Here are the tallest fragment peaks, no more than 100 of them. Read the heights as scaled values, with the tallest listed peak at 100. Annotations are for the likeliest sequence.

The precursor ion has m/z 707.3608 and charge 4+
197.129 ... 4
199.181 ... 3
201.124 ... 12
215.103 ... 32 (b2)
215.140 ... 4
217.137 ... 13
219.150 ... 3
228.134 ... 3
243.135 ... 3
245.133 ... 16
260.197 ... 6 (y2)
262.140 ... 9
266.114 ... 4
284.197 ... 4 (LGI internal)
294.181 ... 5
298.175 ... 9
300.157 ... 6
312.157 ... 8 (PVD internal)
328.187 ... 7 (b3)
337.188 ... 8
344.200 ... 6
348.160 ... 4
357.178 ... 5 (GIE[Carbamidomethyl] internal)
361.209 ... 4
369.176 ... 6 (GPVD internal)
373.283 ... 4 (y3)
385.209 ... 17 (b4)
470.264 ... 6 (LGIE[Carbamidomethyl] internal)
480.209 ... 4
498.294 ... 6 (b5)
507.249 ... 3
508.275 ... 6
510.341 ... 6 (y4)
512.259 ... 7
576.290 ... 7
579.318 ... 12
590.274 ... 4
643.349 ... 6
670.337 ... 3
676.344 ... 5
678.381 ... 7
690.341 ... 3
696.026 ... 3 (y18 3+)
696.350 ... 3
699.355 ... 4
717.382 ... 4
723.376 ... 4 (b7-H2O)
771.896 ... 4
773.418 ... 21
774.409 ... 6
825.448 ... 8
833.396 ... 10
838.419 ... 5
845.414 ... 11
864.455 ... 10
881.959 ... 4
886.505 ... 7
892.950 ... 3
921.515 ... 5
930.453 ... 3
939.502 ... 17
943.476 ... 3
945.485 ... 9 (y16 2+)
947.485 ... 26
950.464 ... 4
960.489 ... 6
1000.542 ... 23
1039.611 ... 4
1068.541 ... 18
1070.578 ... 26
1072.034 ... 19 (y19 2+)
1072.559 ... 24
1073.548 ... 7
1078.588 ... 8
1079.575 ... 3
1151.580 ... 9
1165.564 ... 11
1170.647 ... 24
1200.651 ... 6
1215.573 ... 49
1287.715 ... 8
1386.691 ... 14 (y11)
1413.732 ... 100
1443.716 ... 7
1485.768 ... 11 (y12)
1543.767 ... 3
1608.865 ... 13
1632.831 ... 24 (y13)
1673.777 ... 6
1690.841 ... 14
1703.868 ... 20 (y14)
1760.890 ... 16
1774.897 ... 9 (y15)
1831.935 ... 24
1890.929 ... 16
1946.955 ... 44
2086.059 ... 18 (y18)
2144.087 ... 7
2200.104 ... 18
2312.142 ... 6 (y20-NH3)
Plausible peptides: {"DVLGIE[Carbamidomethyl]GPVDAAFVC[Carbamidomethyl]EDHHVVHIIK": "50%", "DVLGIEGPVDAAFVC[Carbamidomethyl]EDH[Carbamidomethyl]HVVHIIK": "10%", "DVLGIEGPVDAAFVC[Carbamidomethyl]EDHH[Carbamidomethyl]VVHIIK": "10%"}
Localization is not certain.
Precursor neutral mass: 2825.414 Da

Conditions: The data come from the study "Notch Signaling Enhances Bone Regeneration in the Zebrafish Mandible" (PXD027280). Organism(s): Danio rerio. Recorded for this sample: material: regenerating mandible tissue. Peptides were generated by digestion with trypsin. Which instrument? Q Exactive HF. Processing: isotope clusters collapsed and converted to charge 1; other peaks left as measured.